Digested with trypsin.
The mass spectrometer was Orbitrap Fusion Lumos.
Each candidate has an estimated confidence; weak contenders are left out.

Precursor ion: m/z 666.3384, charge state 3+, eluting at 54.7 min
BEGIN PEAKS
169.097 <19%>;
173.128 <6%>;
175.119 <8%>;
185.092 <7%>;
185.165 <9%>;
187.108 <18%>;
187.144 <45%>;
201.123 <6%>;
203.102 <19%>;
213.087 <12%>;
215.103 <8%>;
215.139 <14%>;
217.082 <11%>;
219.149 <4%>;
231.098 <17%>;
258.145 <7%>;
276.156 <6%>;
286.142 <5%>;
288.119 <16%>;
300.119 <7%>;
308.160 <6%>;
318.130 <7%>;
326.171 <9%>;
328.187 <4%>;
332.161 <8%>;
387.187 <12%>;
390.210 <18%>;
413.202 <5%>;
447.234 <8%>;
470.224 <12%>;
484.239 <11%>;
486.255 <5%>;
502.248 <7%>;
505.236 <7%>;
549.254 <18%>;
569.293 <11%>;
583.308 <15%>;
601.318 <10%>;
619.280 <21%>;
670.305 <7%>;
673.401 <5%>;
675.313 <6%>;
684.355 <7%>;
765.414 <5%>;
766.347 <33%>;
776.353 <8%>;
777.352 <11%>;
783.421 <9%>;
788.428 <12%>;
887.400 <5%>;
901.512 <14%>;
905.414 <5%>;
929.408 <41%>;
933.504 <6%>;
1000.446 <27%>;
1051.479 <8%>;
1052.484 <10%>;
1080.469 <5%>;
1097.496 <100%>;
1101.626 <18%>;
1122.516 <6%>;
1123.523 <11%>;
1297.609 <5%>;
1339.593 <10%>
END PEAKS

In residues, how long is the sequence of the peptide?
A total of 18 residues.

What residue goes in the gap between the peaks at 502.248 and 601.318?
Gap of 99.070 observed, consistent with residue mass 99.068 for valine (V).

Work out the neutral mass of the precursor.
1995.993 Da; that is (m/z − 1.00728) times 3.

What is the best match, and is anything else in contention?
TITDAVVTVPAYFNDSQR
How sure: 0.99

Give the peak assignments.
[(169.097, "PA internal"), (173.128, "VT-CO internal"), (175.119, "y(1)"), (187.144, "a(2)"), (201.123, "VT internal"), (215.139, "b(2)"), (217.082, "TD internal"), (286.142, "DAV internal"), (288.119, "TDA internal"), (332.161, "PAY internal"), (387.187, "TDAV internal"), (390.210, "y(3)"), (413.202, "b(4)-H2O"), (484.239, "b(5)-H2O"), (502.248, "b(5)"), (505.236, "y(4)"), (549.254, "y(9)(2+)"), (583.308, "b(6)-H2O"), (601.318, "b(6)"), (619.280, "y(5)"), (766.347, "y(6)"), (783.421, "b(8)-H2O"), (929.408, "y(7)"), (1000.446, "y(8)"), (1080.469, "y(9)-NH3"), (1097.496, "y(9)"), (1297.609, "y(11)")]

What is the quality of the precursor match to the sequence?
Since the calculated m/z is 666.3373, the error works out to +1.6 ppm.

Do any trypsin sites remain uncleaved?
The peptide contains none.

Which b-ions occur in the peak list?
b2, b5 and b6.